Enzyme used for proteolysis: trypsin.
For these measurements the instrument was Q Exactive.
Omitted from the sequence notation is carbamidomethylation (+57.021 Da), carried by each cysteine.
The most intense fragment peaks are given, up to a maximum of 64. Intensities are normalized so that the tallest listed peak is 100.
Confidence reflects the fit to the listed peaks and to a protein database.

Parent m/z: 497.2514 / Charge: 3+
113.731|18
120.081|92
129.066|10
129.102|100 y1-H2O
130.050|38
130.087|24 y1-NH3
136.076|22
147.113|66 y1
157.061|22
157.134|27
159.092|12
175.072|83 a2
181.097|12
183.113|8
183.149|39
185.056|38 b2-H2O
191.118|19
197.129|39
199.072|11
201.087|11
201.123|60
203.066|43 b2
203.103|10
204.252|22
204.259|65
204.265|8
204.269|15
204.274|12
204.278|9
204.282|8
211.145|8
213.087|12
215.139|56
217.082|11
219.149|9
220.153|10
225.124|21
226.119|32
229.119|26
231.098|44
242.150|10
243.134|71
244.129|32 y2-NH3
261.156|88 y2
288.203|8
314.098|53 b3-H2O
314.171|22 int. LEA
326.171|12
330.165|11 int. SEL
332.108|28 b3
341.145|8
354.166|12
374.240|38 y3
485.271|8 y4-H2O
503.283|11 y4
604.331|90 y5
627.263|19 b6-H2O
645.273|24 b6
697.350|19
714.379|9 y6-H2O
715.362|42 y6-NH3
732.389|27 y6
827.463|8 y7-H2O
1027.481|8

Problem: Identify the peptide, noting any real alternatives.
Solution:
- DSELEALQTELNK, almost certain

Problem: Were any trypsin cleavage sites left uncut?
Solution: There are none.

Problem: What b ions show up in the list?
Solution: b2, b3 and b6.

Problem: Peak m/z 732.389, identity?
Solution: The signal at m/z 732.389 is annotated y6: the last 6 residues (QTELNK), charge 1+.